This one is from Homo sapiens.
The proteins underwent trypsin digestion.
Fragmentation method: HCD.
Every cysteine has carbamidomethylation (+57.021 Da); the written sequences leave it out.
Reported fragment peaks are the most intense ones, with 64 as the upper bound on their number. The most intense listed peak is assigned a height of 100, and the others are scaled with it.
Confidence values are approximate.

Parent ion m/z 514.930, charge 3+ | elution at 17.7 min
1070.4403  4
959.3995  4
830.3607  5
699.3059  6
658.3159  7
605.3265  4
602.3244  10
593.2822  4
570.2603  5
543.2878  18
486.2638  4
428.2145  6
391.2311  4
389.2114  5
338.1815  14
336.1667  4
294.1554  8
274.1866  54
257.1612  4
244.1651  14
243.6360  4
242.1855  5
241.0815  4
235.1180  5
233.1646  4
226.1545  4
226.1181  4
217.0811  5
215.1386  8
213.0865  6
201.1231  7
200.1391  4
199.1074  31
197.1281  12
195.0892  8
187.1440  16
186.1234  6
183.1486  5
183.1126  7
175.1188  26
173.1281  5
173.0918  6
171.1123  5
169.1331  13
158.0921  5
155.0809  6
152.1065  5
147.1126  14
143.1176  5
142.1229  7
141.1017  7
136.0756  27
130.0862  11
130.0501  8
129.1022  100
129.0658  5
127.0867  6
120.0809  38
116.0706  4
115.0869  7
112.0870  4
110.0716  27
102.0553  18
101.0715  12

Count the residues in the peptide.
Residues: 14.

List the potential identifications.
LTLKQEGDDGPDVR (very high, 99%)

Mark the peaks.
274.1866 -> y2, 175.1188 -> y1, 102.0553 -> E immonium, 543.2878 -> y5, 187.1440 -> a2, 101.0715 -> Q immonium, 197.1281 -> b2-H2O, 215.1386 -> b2, 658.3159 -> y6, 158.0921 -> y1-NH3, 830.3607 -> y8, 389.2114 -> y3, 243.6360 -> y4^2+, 486.2638 -> y4, 959.3995 -> y9, 1070.4403 -> y10-NH3, 112.0870 -> R-NH3 immonium, 257.1612 -> y2-NH3

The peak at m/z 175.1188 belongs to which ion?
mz=175.1188; ion=y1; description=the last residue (R), charge 1+

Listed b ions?
b2.

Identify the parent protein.
Rap guanine nucleotide exchange factor 1 (RAPGEF1, Q13905), residues 680 to 693.

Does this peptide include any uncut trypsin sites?
Yes, 1: after K4.